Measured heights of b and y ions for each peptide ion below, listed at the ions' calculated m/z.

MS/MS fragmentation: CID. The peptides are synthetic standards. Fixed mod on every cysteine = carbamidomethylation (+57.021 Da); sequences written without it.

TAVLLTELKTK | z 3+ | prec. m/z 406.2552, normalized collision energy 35
- 147.113 (1) "y1"
- 173.092 (10) "b2"
- 245.173 (1) "y4++"
- 248.160 (1) "y2"
- 272.160 (3) "b3"
- 309.695 (1) "y5++"
- 360.219 (2) "y6++"
- 376.255 (1) "y3"
- 385.245 (1) "b4"
- 416.761 (5) "y7++"
- 473.303 (22) "y8++"
- 485.303 (1) "b9++"
- 489.340 (1) "y4"
- 498.329 (1) "b5"
- 522.837 (100) "y9++"
- 535.826 (2) "b10++"
- 558.355 (8) "y10++"
- 599.376 (1) "b6"
- 618.382 (1) "y5"
- 719.430 (1) "y6"
- 728.419 (1) "b7"
- 832.514 (1) "y7"
- 841.503 (1) "b8"
- 945.598 (1) "y8"
- 969.598 (1) "b9"

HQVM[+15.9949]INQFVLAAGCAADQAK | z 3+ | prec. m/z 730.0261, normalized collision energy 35
- 218.150 (1) "y2"
- 231.121 (2) "y4++"
- 266.125 (1) "b2"
- 266.640 (1) "y5++"
- 302.158 (1) "y6++"
- 313.160 (2) "b5++"
- 346.208 (3) "y3"
- 365.193 (2) "b3"
- 370.181 (3) "b6++"
- 382.174 (2) "y7++"
- 410.685 (1) "y8++"
- 434.211 (2) "b7++"
- 446.203 (6) "y9++"
- 461.235 (39) "y4"
- 481.722 (5) "y10++"
- 507.745 (4) "b8++"
- 512.229 (4) "b4"
- 532.273 (18) "y5"
- 538.264 (9) "y11++"
- 557.279 (15) "b9++"
- 603.310 (12) "y6"
- 613.821 (24) "b10++"
- 649.340 (54) "b11++"
- 661.332 (4) "y13++"
- 684.858 (89) "b12++"
- 713.369 (46) "b13++"
- 725.361 (1) "y14++"
- 763.340 (13) "y7"
- 782.383 (5) "y15++"
- 793.384 (12) "b14++"
- 820.362 (70) "y8"
- 828.903 (36) "b15++"
- 838.925 (5) "y16++"
- 864.421 (90) "b16++"
- 867.414 (5) "b7"
- 891.399 (23) "y9"
- 912.443 (3) "y17++"
- 921.935 (7) "b17++"
- 961.977 (17) "y18++"
- 962.436 (17) "y10"
- 985.964 (26) "b18++"
- 1014.483 (4) "b8"
- 1021.483 (100) "b19++"
- 1026.006 (3) "y19++"
- 1075.520 (9) "y11"
- 1113.551 (5) "b9"
- 1174.589 (3) "y12"
- 1226.635 (3) "b10"
- 1297.672 (2) "b11"
- 1321.657 (1) "y13"

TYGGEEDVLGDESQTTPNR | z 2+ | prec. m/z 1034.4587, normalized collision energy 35
- 289.162 (1) "y2"
- 322.140 (1) "b3"
- 379.161 (1) "b4"
- 386.215 (37) "y3"
- 487.262 (18) "y4"
- 508.204 (2) "b5"
- 524.239 (1) "y9++"
- 552.749 (1) "y10++"
- 588.310 (19) "y5"
- 609.291 (1) "y11++"
- 637.246 (3) "b6"
- 716.339 (14) "y13++"
- 716.369 (14) "y6"
- 752.273 (7) "b7"
- 780.860 (1) "y14++"
- 803.401 (24) "y7"
- 845.382 (1) "y15++"
- 851.342 (14) "b8"
- 873.892 (3) "y16++"
- 902.403 (19) "y17++"
- 932.443 (21) "y8"
- 964.426 (19) "b9"
- 1021.447 (3) "b10"
- 1047.470 (14) "y9"
- 1104.492 (100) "y10"
- 1136.474 (9) "b11"
- 1217.576 (64) "y11"
- 1265.517 (8) "b12"
- 1316.644 (15) "y12"
- 1352.549 (3) "b13"
- 1431.671 (11) "y13"
- 1480.607 (6) "b14"
- 1560.714 (7) "y14"
- 1581.655 (8) "b15"
- 1682.703 (15) "b16"
- 1689.756 (1) "y15"
- 1746.778 (1) "y16"
- 1779.755 (1) "b17"
- 1803.799 (1) "y17"
- 1893.798 (2) "b18"

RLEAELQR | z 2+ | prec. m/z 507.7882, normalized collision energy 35
- 175.119 (29) "y1"
- 235.640 (1) "b4++"
- 270.192 (8) "b2"
- 273.156 (1) "y4++"
- 300.161 (1) "b5++"
- 303.178 (4) "y2"
- 308.674 (1) "y5++"
- 356.703 (1) "b6++"
- 373.196 (1) "y6++"
- 399.235 (34) "b3"
- 416.262 (67) "y3"
- 420.732 (1) "b7++"
- 429.738 (1) "y7++"
- 470.272 (13) "b4"
- 545.304 (4) "y4"
- 599.315 (100) "b5"
- 616.341 (50) "y5"
- 712.399 (44) "b6"
- 745.384 (27) "y6"
- 840.457 (60) "b7"
- 858.468 (44) "y7"

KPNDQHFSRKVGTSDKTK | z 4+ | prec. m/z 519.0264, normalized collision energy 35
- 147.113 (1) "y1"
- 164.432 (1) "y4+++"
- 188.631 (1) "y3++"
- 193.443 (1) "y5+++"
- 226.155 (4) "b2"
- 227.126 (1) "y6+++"
- 228.116 (1) "b4++"
- 240.786 (1) "b6+++"
- 246.133 (1) "y7+++"
- 246.145 (1) "y4++"
- 248.160 (9) "y2"
- 279.156 (1) "y8+++"
- 289.661 (1) "y5++"
- 289.808 (1) "b7+++"
- 292.145 (1) "b5++"
- 340.185 (3) "y6++"
- 340.198 (3) "b3"
- 360.675 (20) "b6++"
- 368.695 (2) "y7++"
- 370.853 (1) "b9+++"
- 376.255 (14) "y3"
- 413.551 (2) "b10+++"
- 418.230 (2) "y8++"
- 434.209 (12) "b7++"
- 446.574 (5) "b11+++"
- 451.921 (5) "y12+++"
- 455.225 (100) "b4"
- 465.581 (5) "b12+++"
- 491.282 (5) "y4"
- 497.607 (10) "y13+++"
- 499.264 (18) "b13+++"
- 555.776 (11) "b9++"
- 578.314 (9) "y5"
- 578.636 (9) "y15+++"
- 583.283 (10) "b5"
- 603.844 (83) "y11++"
- 616.650 (18) "y16+++"
- 619.823 (6) "b10++"
- 649.001 (5) "y17+++"
- 669.357 (14) "b11++"
- 677.378 (64) "y12++"
- 679.362 (5) "y6"
- 697.868 (4) "b12++"
- 720.342 (7) "b6"
- 736.384 (15) "y7"
- 745.907 (9) "y13++"
- 748.392 (2) "b13++"
- 791.908 (1) "b14++"
- 809.937 (5) "y14++"
- 835.452 (3) "y8"
- 849.421 (39) "b15++"
- 867.411 (2) "b7"
- 867.450 (2) "y15++"
- 913.469 (1) "b16++"
- 924.472 (3) "y16++"
- 963.547 (1) "y9"
- 1110.544 (1) "b9"

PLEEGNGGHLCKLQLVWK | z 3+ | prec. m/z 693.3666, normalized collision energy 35
- 211.144 (4) "b2"
- 216.634 (1) "y3++"
- 273.176 (1) "y4++"
- 333.192 (5) "y2"
- 337.205 (1) "y5++"
- 340.187 (4) "b3"
- 432.261 (3) "y3"
- 446.201 (3) "b9++"
- 457.795 (1) "y7++"
- 469.229 (4) "b4"
- 502.743 (2) "b10++"
- 526.251 (1) "b5"
- 537.810 (2) "y8++"
- 545.345 (2) "y4"
- 594.352 (4) "y9++"
- 640.294 (1) "b6"
- 662.882 (4) "y10++"
- 673.403 (2) "y5"
- 697.315 (1) "b7"
- 703.348 (1) "b13++"
- 719.903 (4) "y12++"
- 754.337 (1) "b8"
- 767.378 (1) "b14++"
- 786.487 (3) "y6"
- 805.435 (11) "y14++"
- 823.920 (2) "b15++"
- 869.956 (25) "y15++"
- 873.454 (10) "b16++"
- 891.396 (2) "b9"
- 914.582 (2) "y7"
- 934.478 (100) "y16++"
- 966.493 (6) "b17++"
- 1004.480 (1) "b10"
- 1074.613 (4) "y8"
- 1164.510 (1) "b11"
- 1187.697 (2) "y9"
- 1324.756 (1) "y10"
- 1405.689 (1) "b13"
- 1438.799 (1) "y12"
- 1533.748 (1) "b14"
- 1609.863 (1) "y14"
- 1745.900 (1) "b16"

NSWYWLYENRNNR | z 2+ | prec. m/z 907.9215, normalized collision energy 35
- 388.162 (66) "b3"
- 403.205 (26) "y3"
- 483.231 (3) "y7++"
- 539.773 (30) "y8++"
- 551.225 (40) "b4"
- 559.306 (18) "y4"
- 632.813 (55) "y9++"
- 673.349 (100) "y5"
- 706.823 (3) "b10++"
- 714.344 (24) "y10++"
- 737.304 (60) "b5"
- 763.844 (16) "b11++"
- 802.391 (6) "y6"
- 807.384 (18) "y11++"
- 820.866 (16) "b12++"
- 850.388 (67) "b6"
- 850.900 (67) "y12++"
- 965.455 (18) "y7"
- 1078.539 (15) "y8"
- 1142.494 (14) "b8"
- 1264.618 (5) "y9"
- 1640.724 (15) "b12"

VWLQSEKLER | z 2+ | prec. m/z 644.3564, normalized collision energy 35
- 286.155 (46) "b2"
- 304.162 (5) "y2"
- 381.211 (2) "y6++"
- 399.239 (11) "b3"
- 417.246 (14) "y3"
- 445.241 (6) "y7++"
- 492.779 (7) "b8++"
- 501.783 (100) "y8++"
- 527.298 (5) "b4"
- 545.341 (27) "y4"
- 557.301 (1) "b9++"
- 594.822 (76) "y9++"
- 614.330 (3) "b5"
- 674.383 (16) "y5"
- 743.372 (9) "b6"
- 761.415 (69) "y6"
- 871.467 (13) "b7"
- 889.474 (68) "y7"
- 984.551 (9) "b8"
- 1002.558 (89) "y8"
- 1113.594 (14) "b9"
- 1188.637 (1) "y9"

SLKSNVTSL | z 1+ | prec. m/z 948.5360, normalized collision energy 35
- 320.182 (1) "y3"
- 329.218 (7) "b3"
- 416.250 (7) "b4"
- 419.250 (4) "y4"
- 530.293 (30) "b5"
- 620.325 (10) "y6"
- 629.362 (100) "b6"
- 730.409 (88) "b7"
- 748.420 (65) "y7"
- 817.441 (79) "b8"
- 861.504 (5) "y8"

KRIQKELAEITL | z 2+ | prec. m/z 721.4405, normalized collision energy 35
- 233.150 (2) "y2"
- 285.203 (1) "b2"
- 346.234 (1) "y3"
- 392.245 (1) "b6++"
- 398.287 (1) "b3"
- 448.787 (2) "b7++"
- 475.276 (4) "y4"
- 484.306 (5) "b8++"
- 526.346 (7) "b4"
- 546.313 (2) "y5"
- 548.827 (19) "b9++"
- 605.369 (100) "b10++"
- 654.441 (7) "b5"
- 655.893 (73) "b11++"
- 657.393 (7) "y11++"
- 659.397 (2) "y6"
- 783.484 (7) "b6"
- 788.440 (1) "y7"
- 896.568 (8) "b7"
- 916.535 (1) "y8"
- 967.605 (10) "b8"
- 1044.594 (1) "y9"
- 1096.647 (7) "b9"
- 1157.678 (1) "y10"
- 1209.731 (4) "b10"
- 1310.779 (1) "b11"
- 1313.779 (1) "y11"

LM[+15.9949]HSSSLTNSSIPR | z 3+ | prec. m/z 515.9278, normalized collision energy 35
- 175.119 (4) "y1"
- 193.132 (1) "y3++"
- 236.648 (1) "y4++"
- 243.112 (1) "b4++"
- 261.127 (5) "b2"
- 272.172 (55) "y2"
- 280.164 (2) "y5++"
- 286.628 (1) "b5++"
- 330.145 (2) "b6++"
- 337.185 (20) "y6++"
- 385.256 (40) "y3"
- 386.687 (25) "b7++"
- 387.709 (31) "y7++"
- 398.186 (4) "b3"
- 437.210 (56) "b8++"
- 444.251 (5) "y8++"
- 472.288 (100) "y4"
- 485.218 (42) "b4"
- 487.767 (5) "y9++"
- 494.232 (64) "b9++"
- 531.283 (1) "y10++"
- 537.748 (62) "b10++"
- 559.320 (76) "y5"
- 572.250 (34) "b5"
- 574.799 (1) "y11++"
- 581.264 (22) "b11++"
- 637.806 (16) "b12++"
- 643.328 (3) "y12++"
- 659.282 (16) "b6"
- 673.363 (65) "y6"
- 686.332 (3) "b13++"
- 716.846 (1) "y13++"
- 772.366 (42) "b7"
- 774.410 (18) "y7"
- 873.413 (24) "b8"
- 887.495 (1) "y8"
- 974.527 (1) "y9"
- 987.456 (4) "b9"
- 1061.559 (1) "y10"
- 1074.488 (1) "b10"
- 1161.521 (1) "b11"
- 1274.604 (1) "b12"